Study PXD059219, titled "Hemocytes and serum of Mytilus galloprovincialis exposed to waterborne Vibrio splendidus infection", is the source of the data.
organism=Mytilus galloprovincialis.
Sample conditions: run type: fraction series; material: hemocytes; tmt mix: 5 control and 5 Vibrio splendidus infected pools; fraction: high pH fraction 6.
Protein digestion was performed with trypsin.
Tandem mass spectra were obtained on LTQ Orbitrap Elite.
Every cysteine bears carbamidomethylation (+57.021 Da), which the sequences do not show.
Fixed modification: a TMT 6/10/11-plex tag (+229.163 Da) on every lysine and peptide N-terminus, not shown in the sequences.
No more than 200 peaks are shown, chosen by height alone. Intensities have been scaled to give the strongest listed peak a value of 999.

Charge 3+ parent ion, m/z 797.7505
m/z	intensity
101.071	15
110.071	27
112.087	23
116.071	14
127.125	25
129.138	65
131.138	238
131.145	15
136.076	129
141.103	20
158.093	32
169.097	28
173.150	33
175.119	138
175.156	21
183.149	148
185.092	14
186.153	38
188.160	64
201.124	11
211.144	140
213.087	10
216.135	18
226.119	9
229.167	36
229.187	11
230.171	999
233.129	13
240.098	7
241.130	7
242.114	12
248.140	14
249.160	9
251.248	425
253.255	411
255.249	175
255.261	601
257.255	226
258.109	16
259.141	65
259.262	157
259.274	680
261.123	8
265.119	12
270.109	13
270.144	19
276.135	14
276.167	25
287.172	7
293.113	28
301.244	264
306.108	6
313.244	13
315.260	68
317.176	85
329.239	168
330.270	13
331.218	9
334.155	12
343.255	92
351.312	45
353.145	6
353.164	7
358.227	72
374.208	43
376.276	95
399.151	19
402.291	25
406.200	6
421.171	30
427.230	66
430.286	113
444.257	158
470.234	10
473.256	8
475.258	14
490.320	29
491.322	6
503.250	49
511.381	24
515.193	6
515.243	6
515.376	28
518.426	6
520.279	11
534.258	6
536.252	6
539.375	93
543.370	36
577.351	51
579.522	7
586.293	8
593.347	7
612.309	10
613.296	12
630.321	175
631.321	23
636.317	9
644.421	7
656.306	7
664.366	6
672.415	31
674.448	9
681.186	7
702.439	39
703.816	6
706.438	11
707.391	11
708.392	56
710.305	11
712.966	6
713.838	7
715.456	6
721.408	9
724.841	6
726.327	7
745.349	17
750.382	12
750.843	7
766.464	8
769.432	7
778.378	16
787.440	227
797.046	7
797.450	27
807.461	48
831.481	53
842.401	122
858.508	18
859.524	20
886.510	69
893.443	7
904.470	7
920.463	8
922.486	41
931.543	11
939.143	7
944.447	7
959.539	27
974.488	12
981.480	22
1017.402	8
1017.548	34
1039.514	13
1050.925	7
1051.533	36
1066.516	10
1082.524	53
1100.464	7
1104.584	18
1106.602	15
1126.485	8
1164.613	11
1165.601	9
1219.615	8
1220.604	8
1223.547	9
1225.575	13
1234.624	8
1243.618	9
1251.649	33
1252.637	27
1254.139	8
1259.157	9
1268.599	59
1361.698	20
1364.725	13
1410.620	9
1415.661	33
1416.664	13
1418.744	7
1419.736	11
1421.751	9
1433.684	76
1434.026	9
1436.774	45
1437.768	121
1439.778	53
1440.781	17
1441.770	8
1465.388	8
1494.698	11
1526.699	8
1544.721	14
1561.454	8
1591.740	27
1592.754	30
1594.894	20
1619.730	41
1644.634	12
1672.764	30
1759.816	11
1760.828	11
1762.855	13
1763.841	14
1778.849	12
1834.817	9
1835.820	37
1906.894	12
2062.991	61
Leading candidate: VPLYEQFWTRPDGEPATR
Estimated probability: 0.99
Mods: only the fixed ones; Formula: C107[13C]4H164N27[15N]O31; Mass error: +3.1 ppm; Species: Mytilus galloprovincialis; Order not shown by the fragments: P2-L3, W8-R10, G13-E14, P15-A16
Annotated peaks: 101.071 Imm-Q; 112.087 Imm-R-NH3; 127.125 tag reporter; 129.138 tag reporter; 131.138 tag reporter; 131.145 tag reporter; 136.076 Imm-Y; 158.093 y1-NH3; 175.119 y1; 230.171 tag ion; 259.141 y2-NH3; 270.109 internal-PDG; 270.144 internal-PAT; 276.167 y2; 301.244 a1; 329.239 b1; 374.208 internal-PLY; 399.151 internal-PDGE; 406.200 internal-LYE; 421.171 internal-YEQ; 427.230 y4-NH3; 444.257 y4; 470.234 internal-TRPD; 503.250 internal-PLYE; 511.381 a3; 534.258 internal-LYEQ; 539.375 b3; 612.309 y6-H2O; 613.296 y6-NH3; 630.321 y6; 631.321 y6 isotope; 674.448 a4; 702.439 b4; 745.349 y7; 778.378 internal-PLYEQF; 831.481 b5; 842.401 y8; 931.543 a6; 959.539 b6; 974.488 b14 2+; 981.480 y9-NH3; 1082.524 y10-NH3; 1106.602 b7; 1268.599 y11-NH3; 1415.661 y12-NH3; 1416.664 y12-NH3 isotope; 1672.764 y14-NH3; 1835.820 y15-NH3; 2062.991 y17
Likely also present: LSIEDVMSNK, charge 2, m/z 797.45; its peaks: 376.276 y1; 430.286 b2; 490.320 y2; 543.370 b3; 577.351 y3; 672.415 b4; 708.392 y4; 787.440 b5; 807.461 y5; 886.510 b6; 922.486 y6; 1017.548 b7; 1051.533 y7; 1104.584 b8; 1164.613 y8; 1251.649 y9